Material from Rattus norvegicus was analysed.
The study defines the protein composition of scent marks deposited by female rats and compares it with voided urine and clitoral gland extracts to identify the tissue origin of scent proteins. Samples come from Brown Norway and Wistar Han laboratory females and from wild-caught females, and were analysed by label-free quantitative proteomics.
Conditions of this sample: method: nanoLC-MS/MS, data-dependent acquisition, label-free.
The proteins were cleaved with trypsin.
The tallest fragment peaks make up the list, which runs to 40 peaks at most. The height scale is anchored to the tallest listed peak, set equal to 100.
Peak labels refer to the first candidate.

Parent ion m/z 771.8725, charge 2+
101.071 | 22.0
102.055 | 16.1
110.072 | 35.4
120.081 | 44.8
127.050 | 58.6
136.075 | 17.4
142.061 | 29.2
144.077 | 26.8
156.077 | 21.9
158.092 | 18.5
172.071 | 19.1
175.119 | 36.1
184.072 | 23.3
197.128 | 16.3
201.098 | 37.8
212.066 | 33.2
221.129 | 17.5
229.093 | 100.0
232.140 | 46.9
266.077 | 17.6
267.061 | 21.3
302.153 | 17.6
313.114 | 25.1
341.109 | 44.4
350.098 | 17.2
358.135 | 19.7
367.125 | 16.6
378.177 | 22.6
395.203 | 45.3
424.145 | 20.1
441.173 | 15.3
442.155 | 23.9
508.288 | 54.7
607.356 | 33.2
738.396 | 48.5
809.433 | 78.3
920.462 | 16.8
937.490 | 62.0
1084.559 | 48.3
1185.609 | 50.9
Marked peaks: 175.119 y1 +R | 232.140 y2 +G | 395.203 y3 +Y | 508.288 y4 +L | 607.356 y5 +V | 738.396 y6 +M | 809.433 y7 +A | 937.490 y8 +Q | 1084.559 y9 +F | 1185.609 y10 +T | 172.071 b1 +[Carbamidomethyl]-N | 229.093 b2 +G | 358.135 b3 +E | 158.092 y1-NH3 | 378.177 y3-NH3 | 920.462 y8-NH3 | 212.066 b2-NH3 | 341.109 b3-NH3 | 441.173 b4-H2O | 442.155 b4-NH3 | 144.077 a1 | 201.098 a2 | 302.153 int AMV | 101.071 imm(Q) | 102.055 imm(E) | 120.081 imm(F) | 136.075 imm(Y)
Match: [Carbamidomethyl]-NGETFQAMVLYGR
Certainty: 80%